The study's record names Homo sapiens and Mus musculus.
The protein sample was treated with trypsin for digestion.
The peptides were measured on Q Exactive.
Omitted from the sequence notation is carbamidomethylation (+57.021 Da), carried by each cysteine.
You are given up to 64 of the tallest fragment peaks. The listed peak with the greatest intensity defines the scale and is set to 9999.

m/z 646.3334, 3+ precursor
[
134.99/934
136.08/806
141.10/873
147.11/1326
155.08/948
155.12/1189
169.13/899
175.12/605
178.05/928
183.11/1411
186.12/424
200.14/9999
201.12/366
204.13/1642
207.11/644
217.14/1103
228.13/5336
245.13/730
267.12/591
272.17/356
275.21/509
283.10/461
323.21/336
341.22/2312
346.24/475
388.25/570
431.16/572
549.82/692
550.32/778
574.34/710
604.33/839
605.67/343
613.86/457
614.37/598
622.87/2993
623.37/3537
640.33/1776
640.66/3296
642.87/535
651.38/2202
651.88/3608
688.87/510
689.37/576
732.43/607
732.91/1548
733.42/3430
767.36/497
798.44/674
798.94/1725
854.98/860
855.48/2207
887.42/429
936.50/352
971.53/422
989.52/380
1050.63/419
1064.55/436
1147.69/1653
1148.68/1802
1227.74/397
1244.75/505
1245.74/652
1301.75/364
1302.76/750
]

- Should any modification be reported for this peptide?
  None.

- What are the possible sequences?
  QGDFIKCVEQKTDALGK, probability 0.99

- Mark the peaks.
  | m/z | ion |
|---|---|
| 147.11 | y1 |
| 186.12 | y2-H2O |
| 204.13 | y2 |
| 283.10 | b3-H2O |
| 388.25 | y4 |
| 431.16 | b4-NH3 |
| 604.33 | y6 |
| 640.33 | precursor-H2O+++ |
| 640.66 | precursor-NH3+++ |
| 688.87 | y12++ |
| 689.37 | b6 |
| 732.43 | y7 |
| 887.42 | b16-NH3++ |
| 971.53 | y9-H2O |
| 989.52 | y9 |
Probable second peptide in the scan: NILMYGPPGTGKTLFAKK, charge 3, m/z 646.03; its peaks: b2 228.13, y2 275.21, b3 341.22, y3 346.24, y10 1050.63, y11 1147.69